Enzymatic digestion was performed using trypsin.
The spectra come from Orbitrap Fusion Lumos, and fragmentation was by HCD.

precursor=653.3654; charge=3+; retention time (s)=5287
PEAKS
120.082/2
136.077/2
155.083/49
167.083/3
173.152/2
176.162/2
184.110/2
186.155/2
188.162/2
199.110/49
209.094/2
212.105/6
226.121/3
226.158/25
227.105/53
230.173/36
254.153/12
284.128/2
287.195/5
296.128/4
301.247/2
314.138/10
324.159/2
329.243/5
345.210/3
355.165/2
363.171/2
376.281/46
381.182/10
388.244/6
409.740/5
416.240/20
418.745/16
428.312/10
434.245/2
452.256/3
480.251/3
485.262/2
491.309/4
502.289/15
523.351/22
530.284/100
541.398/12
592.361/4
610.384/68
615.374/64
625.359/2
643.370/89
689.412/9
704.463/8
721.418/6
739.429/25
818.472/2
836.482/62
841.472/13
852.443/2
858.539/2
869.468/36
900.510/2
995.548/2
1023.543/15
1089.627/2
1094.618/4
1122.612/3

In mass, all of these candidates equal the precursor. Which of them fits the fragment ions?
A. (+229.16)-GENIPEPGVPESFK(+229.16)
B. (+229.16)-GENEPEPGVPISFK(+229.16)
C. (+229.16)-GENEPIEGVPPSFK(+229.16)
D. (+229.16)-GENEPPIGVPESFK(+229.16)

A; (+229.16)-GENIPEPGVPESFK(+229.16). Matched b and y ions by option: 14 for A, 6 for B, 8 for C and 11 for D.

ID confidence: near certain
Peaks accounted for: 376.281: y1, 523.351: y2, 610.384: y3, 739.429: y4, 836.482: y5, 418.745: y5(2+), 1089.627: y8, 287.195: b1, 416.240: b2, 530.284: b3, 643.370: b4, 869.468: b6, 1023.543: b8, 1122.612: b9, 721.418: y4-H2O, 818.472: y5-H2O, 409.740: y5-H2O(2+), 625.359: b4-H2O, 852.443: b6-NH3, 388.244: a2, 502.289: a3, 615.374: a4, 841.472: a6, 995.548: a8, 1094.618: a9, 155.083: int. PG, 199.110: int. PE-CO, 209.094: int. PE-H2O, 227.105: int. PE, 254.153: int. PGV, 284.128: int. EPG, 296.128: int. PES-H2O, 314.138: int. PES, 324.159: int. PEP, 381.182: int. PEPG, 480.251: int. PEPGV, 120.082: imm F, 230.173: whole tag